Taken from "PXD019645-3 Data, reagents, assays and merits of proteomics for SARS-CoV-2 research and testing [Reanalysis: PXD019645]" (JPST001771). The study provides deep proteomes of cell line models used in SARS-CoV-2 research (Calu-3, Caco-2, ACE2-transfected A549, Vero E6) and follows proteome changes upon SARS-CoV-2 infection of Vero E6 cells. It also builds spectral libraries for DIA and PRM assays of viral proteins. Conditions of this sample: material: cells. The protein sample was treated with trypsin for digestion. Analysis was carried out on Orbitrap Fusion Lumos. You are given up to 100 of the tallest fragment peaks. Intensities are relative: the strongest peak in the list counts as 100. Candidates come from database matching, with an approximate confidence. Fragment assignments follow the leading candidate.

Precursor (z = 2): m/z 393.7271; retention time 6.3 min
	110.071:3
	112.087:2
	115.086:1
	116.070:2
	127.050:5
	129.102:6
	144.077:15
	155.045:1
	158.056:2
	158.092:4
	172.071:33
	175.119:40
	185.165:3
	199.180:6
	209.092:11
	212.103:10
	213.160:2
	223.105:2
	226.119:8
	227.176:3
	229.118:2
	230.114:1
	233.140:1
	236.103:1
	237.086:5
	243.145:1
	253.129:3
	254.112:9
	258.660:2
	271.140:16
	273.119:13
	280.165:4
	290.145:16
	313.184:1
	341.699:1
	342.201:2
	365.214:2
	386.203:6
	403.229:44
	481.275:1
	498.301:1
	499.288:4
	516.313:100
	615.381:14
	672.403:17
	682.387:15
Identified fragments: 175.12 [y1 +R] | 290.15 [y2 +D] | 403.23 [y3 +L] | 516.31 [y4 +L] | 258.66 [y4 2+] | 615.38 [y5 +V] | 672.40 [y6 +G] | 172.07 [b2 +NG] | 271.14 [b3 +V] | 158.09 [y1-NH3] | 273.12 [y2-NH3] | 386.20 [y3-NH3] | 498.30 [y4-H2O] | 499.29 [y4-NH3] | 155.05 [b2-NH3] | 253.13 [b3-H2O] | 254.11 [b3-NH3] | 144.08 [a2] | 243.15 [a3] | 185.17 [internal VL-CO] | 199.18 [internal LL-CO] | 213.16 [internal VL] | 227.18 [internal LL] | 229.12 [internal LD] | 342.20 [internal LLD] | 112.09 [Imm-R-NH3]
Peptide: NGVLLDR (very high, 99%)
Elemental formula: C33H59N11O11; Calculated monoisotopic mass: 785.4396 Da; Precursor error: +0.1 ppm; Matched intensity: 81%; Cleavages seen: 6 of 6; Precursor neutral mass: 785.440 Da